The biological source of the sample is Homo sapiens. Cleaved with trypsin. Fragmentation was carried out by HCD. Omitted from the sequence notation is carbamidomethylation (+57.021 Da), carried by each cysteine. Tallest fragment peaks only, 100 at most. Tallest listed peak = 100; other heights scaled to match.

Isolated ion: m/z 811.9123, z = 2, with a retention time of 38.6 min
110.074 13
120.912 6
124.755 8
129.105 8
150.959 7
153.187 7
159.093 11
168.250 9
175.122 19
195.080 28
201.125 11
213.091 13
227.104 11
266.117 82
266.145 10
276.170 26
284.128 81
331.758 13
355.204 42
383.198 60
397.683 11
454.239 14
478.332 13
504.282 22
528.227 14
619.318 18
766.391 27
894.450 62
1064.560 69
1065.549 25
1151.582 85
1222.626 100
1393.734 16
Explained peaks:
y11: 1222.626
y10: 1151.582
b3-H2O: 284.128
y9: 1064.560
y7: 894.450
b4-H2O: 383.198
y6: 766.391
y2: 276.170
y4: 504.282
y1: 175.122
y5: 619.318
b5-H2O: 454.239
b2-H2O: 213.091
Ranked matches:
- [+42.0106]-TSAVASGLQFDVETR - very likely
PTMs: acetylation on the N-terminus
Chemical formula: C69H111N19O26
Calculated monoisotopic mass: 1621.7948 Da
Intensity explained: 63%
Bonds covered: 9 of 14
Order not fixed by the main ion series: T1-V4, G7-L8, V12-E13